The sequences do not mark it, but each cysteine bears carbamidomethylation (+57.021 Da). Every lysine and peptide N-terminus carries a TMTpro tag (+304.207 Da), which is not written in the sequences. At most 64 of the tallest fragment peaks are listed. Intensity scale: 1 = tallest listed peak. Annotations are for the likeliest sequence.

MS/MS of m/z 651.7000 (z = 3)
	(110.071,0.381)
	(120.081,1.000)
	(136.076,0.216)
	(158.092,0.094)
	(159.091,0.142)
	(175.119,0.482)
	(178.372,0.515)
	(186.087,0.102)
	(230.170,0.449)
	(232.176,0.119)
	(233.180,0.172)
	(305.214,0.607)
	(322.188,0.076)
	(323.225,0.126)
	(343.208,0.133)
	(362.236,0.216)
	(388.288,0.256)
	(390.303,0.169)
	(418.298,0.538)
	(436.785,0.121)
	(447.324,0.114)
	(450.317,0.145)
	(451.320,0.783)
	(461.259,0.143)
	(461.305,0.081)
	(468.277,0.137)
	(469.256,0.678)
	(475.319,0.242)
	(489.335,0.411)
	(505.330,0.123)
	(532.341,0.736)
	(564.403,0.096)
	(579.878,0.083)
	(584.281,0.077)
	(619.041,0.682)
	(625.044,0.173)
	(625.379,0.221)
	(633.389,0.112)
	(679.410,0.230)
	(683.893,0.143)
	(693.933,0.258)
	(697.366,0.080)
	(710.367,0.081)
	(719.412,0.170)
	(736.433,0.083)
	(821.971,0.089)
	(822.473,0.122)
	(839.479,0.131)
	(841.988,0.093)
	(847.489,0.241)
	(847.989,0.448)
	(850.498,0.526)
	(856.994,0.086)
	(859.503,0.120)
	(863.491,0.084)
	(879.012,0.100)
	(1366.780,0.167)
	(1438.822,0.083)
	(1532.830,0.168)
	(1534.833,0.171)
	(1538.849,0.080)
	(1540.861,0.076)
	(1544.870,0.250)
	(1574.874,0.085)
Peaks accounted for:
* 120.081 = imm(F)
* 619.041 = prec-H3PO4^3+
* 469.256 = y3
* 305.214 = cleaved tag
* 418.298 = b1
* 175.119 = y1
* 489.335 = b2
* 693.933 = b8-H3PO4^2+
* 719.412 = y10-H3PO4^2+
* 390.303 = a1
* 1366.780 = y9-H3PO4
* 683.893 = y9-H3PO4^2+
* 158.092 = y1-NH3
* 579.878 = b6-H3PO4^2+
* 697.366 = y5
* 584.281 = y4
* 322.188 = y2
Peptide: LAPAKS(ph)LDFFR
Est. probability: 99%
Other possibilities: none close
Modifications: phosphorylation on S6; Precursor error: -0.0 ppm; Matched intensity: 38%; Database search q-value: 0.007; Neutral mass: 1952.078 Da; Residues whose order the peaks leave open: P3-S6

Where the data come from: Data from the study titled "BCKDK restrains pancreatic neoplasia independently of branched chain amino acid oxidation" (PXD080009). Sample organism: Mus musculus. The sample: material: pancreas tissue; extract: phosphopeptide enrichment (Fe-NTA). The digesting enzyme was trypsin. Tandem mass spectra were obtained on Orbitrap Fusion Lumos by means of HCD fragmentation.